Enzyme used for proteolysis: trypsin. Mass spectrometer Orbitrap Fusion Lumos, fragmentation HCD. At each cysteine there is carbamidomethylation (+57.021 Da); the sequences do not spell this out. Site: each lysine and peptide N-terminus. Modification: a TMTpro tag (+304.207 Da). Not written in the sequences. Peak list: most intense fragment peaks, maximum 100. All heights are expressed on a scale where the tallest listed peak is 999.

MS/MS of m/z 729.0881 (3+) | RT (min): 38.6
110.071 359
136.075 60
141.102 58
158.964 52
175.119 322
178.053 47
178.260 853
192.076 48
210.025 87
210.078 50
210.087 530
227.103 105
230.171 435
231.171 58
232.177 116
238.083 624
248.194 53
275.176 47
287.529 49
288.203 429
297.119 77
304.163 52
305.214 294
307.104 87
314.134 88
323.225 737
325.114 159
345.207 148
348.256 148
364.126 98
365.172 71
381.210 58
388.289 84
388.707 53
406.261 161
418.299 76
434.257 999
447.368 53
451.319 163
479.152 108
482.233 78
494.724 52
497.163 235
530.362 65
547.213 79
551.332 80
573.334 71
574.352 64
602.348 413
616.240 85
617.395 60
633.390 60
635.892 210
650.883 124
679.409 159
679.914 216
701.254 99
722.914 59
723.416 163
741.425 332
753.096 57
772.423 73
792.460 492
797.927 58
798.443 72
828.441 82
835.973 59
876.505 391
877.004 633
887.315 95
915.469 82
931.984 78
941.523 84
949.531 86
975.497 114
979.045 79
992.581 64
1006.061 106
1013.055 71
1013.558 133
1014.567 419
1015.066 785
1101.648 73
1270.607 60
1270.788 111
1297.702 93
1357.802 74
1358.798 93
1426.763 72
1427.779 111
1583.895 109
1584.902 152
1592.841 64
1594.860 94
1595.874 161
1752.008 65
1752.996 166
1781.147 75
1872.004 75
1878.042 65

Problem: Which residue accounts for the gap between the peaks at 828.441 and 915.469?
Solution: The observed gap, 87.028, agrees with the residue mass of serine (S), 87.032.

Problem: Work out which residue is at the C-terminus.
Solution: Arginine [R].

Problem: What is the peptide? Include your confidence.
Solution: EPAPESPKPAGVEIR
Estimated confidence: almost certain, 99%

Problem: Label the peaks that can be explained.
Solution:
175.119 → y1
288.203 → y2
305.214 → tag ion
314.134 → int. PES
406.261 → a1
434.257 → b1
573.334 → y5
574.352 → a3
602.348 → b3
617.395 → int. SPK
635.892 → y9(2+)
679.409 → y10(2+)
679.914 → y10(2+) 13C
722.914 → b8(2+)
723.416 → prec-NH3(3+)
741.425 → y7
792.460 → y12(2+)
798.443 → b10-NH3(2+)
828.441 → b5
876.505 → y14(2+)
877.004 → y14(2+) 13C
915.469 → b6
949.531 → b13(2+)
1006.061 → b14(2+)
1270.788 → y9
1357.802 → y10
1358.798 → y10 13C
1583.895 → y12
1584.902 → y12 13C
1595.874 → b10-NH3
1752.008 → y14

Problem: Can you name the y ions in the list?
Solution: y1, y2, y5, y7, y9, y10, y12 and y14.

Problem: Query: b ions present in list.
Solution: b1, b3, b5, b6, b8, b13 and b14.

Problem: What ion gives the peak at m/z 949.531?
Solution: It is b13(2+) at m/z 949.531: the first 13 residues (EPAPESPKPAGVE), charge 2+.